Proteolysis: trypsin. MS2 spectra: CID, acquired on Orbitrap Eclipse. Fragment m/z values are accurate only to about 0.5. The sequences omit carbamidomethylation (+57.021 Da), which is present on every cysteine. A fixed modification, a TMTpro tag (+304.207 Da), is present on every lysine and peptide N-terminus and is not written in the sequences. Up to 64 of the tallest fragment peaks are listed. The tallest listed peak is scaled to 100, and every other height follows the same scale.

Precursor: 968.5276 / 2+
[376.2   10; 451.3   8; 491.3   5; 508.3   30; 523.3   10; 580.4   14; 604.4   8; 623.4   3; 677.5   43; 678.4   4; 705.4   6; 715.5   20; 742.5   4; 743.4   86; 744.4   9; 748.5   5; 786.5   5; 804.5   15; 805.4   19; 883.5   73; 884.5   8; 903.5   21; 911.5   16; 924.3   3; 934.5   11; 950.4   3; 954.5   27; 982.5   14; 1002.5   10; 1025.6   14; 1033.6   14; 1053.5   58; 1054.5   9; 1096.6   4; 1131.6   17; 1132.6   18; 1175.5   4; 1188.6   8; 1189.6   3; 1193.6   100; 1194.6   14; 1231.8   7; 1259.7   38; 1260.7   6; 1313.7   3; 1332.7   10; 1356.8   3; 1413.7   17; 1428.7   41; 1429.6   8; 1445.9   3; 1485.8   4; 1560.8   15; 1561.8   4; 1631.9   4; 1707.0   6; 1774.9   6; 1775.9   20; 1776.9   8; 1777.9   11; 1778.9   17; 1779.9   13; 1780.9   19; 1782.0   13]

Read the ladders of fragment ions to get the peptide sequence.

Taking the precursor at m/z 968.5276 with its charge of 2+, we get a neutral mass of 1935.041 Da.

The y series goes from the C-terminus, and its starting value is water plus a proton (19.018):
y1 451.3: +432.3 = K(+304.21)
y2 508.3: +57.0 = G
y3 623.4: +115.1 = D
y4 786.5: +163.1 = Y
y5 883.5: +97.0 = P
y6 954.5: +71.0 = A
y7 1025.6: +71.1 = A
y8 1096.6: +71.0 = A
y9 1193.6: +97.0 = P
y10 1356.8: +163.2 = Y
y11 1413.7: +56.9 = G
y12 1560.8: +147.1 = F
Whole peptide (MH+) minus the last y ion: 375.2 = A with the terminal +304.21

The b series goes from the N-terminus, and its starting value is a proton (1.007):
b1 376.2: +375.2 = A with the terminal +304.21
b2 523.3: +147.1 = F
b3 580.4: +57.1 = G
b4 743.4: +163.0 = Y
b6 911.5: +168.1 = a gap that fits A + P (order open)
b7 982.5: +71.0 = A
b8 1053.5: +71.0 = A
b10 1313.7: +260.2 = a gap that fits E + M, or F + L/I, or L/I + M(+15.99), or P + Y (order open)
b11 1428.7: +115.0 = D
b12 1485.8: +57.1 = G
Remainder from the last b ion to MH+ minus water: 432.2 = K(+304.21)

Match: AFGYPAAAPYDGK, calculated mass 1935.039 Da.

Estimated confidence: 99%
What each peak is:
| m/z | ion |
|---|---|
| 376.2 | b1 |
| 451.3 | y1 |
| 491.3 | y2-NH3 |
| 508.3 | y2 |
| 523.3 | b2 |
| 580.4 | b3 |
| 623.4 | y3 |
| 715.5 | a4 |
| 743.4 | b4 |
| 744.4 | b4 13C |
| 786.5 | y4 |
| 883.5 | y5 |
| 884.5 | y5 13C |
| 911.5 | b6 |
| 954.5 | y6 |
| 982.5 | b7 |
| 1025.6 | y7 |
| 1053.5 | b8 |
| 1054.5 | b8 13C |
| 1096.6 | y8 |
| 1132.6 | b9-H2O |
| 1175.5 | y9-H2O |
| 1193.6 | y9 |
| 1194.6 | y9 13C |
| 1313.7 | b10 |
| 1356.8 | y10 |
| 1413.7 | y11 |
| 1428.7 | b11 |
| 1429.6 | b11 13C |
| 1485.8 | b12 |
| 1560.8 | y12 |
| 1561.8 | y12 13C |